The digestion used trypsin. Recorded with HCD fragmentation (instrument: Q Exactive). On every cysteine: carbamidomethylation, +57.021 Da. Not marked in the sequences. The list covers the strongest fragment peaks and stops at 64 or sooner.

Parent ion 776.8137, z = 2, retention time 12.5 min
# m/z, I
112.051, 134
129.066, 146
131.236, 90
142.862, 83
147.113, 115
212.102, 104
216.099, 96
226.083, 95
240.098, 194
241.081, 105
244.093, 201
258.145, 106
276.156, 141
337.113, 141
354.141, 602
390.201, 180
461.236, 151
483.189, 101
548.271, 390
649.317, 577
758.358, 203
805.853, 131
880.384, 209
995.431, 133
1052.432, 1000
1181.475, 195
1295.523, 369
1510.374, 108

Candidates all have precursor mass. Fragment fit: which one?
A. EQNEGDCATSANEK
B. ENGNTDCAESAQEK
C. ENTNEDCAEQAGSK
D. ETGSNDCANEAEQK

Best fit: A
Matching the b and y ions to the spectrum gives 10 for A, 3 for B, 2 for C and 1 for D.

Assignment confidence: 0.99
Ion assignments:
| m/z | ion |
|---|---|
| 147.113 | y1 |
| 216.099 | int. NE-CO |
| 226.083 | int. NE-H2O |
| 240.098 | b2-H2O |
| 241.081 | b2-NH3 |
| 244.093 | int. NE |
| 258.145 | y2-H2O |
| 276.156 | y2 |
| 354.141 | b3-H2O |
| 390.201 | y3 |
| 461.236 | y4 |
| 483.189 | b4-H2O |
| 548.271 | y5 |
| 649.317 | y6 |
| 880.384 | y8 |
| 1052.432 | y10 |
| 1181.475 | y11 |
| 1295.523 | y12 |